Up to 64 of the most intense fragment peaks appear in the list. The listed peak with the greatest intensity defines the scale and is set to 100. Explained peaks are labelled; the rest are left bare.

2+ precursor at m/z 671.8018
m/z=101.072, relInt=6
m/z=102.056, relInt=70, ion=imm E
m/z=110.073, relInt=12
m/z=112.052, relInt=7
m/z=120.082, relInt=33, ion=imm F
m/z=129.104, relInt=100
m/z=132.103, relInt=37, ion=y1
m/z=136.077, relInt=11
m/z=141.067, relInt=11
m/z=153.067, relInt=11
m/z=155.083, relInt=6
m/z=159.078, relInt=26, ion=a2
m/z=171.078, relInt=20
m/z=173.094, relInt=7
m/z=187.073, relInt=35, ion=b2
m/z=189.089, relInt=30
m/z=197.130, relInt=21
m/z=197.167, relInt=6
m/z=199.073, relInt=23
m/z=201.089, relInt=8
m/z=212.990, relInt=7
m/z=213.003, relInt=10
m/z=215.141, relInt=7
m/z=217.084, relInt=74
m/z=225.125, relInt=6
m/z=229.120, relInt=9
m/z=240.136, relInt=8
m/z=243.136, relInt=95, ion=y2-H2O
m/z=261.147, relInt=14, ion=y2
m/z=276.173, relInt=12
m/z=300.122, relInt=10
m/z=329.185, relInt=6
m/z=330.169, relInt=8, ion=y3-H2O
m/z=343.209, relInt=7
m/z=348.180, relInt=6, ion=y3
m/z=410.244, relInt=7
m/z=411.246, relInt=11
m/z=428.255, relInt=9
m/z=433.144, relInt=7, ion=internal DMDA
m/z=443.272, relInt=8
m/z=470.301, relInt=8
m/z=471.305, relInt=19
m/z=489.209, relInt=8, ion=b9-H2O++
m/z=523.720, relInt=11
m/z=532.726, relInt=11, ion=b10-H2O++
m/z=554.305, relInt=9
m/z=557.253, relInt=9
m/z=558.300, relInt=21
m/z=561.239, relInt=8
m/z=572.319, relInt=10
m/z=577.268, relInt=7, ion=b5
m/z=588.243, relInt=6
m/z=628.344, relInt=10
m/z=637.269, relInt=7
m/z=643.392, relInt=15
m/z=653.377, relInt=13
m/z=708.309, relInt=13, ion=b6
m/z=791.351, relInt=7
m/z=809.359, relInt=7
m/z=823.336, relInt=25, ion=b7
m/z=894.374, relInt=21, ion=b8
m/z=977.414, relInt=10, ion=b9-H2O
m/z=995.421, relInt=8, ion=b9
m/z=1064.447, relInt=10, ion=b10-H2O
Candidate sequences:
1) GEFKDMDATSEL (99%)
Modified residues: none
Backbone bonds with an ion: 8 of 11
Protein: ER membrane protein complex subunit 5 (MMGT1, Q8N4V1)
Protein positions: 65-76
Organism: Homo sapiens
Precursor neutral mass: 1341.589 Da
Order not shown by the fragments: G1-E2, F3-D5

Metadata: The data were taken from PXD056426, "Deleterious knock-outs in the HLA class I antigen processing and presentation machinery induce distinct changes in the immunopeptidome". The specimen is from Homo sapiens. The sample: strain: HAP1; material: cultured cells; extract: HLA class I immunopeptides (W6/32 immunoprecipitation). Enzyme: none (no digestion step). Note that the data were acquired on Q Exactive HF with HCD fragmentation.